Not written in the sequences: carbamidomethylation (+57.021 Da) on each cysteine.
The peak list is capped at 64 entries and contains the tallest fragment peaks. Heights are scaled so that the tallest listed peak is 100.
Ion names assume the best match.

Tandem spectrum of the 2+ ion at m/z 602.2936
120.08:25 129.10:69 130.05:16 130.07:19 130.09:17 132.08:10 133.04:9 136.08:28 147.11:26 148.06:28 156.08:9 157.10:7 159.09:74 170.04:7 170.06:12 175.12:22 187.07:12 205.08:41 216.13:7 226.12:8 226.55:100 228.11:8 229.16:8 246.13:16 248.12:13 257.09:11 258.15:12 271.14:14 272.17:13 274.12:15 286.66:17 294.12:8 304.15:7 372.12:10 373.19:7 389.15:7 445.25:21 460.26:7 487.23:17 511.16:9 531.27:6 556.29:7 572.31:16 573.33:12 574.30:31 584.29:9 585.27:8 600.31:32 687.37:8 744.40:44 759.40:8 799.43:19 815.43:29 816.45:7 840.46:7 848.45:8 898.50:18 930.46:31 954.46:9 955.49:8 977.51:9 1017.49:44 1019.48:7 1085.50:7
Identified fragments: y1 +R (175.12), y4 +GVN (445.25), y5 +E (574.30), y6 +I (687.37), y7 +G (744.40), y8 +A (815.43), y9 +D (930.46), y10 +S (1017.49), b2 +WS (274.12), b3 +D (389.15), y5-H2O (556.29), a2 (246.13), int. GVN (271.14), Imm-W (159.09)
Putative peptide: WSDAGIEGVNR
Match confidence: firm, 99%
Monoisotopic mass: 1202.5680 Da | Precursor mass error: +3.9 ppm | Cleavages seen: 8 of 10 | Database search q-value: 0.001 | Neutral mass: 1202.573 Da | Peptide ends: one end was not made by the enzyme

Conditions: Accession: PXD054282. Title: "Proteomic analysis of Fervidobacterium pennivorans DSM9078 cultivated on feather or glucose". Origin (species): Fervidobacterium pennivorans DSM 9078. The protease here was trypsin. The instrument was Orbitrap Exploris 480.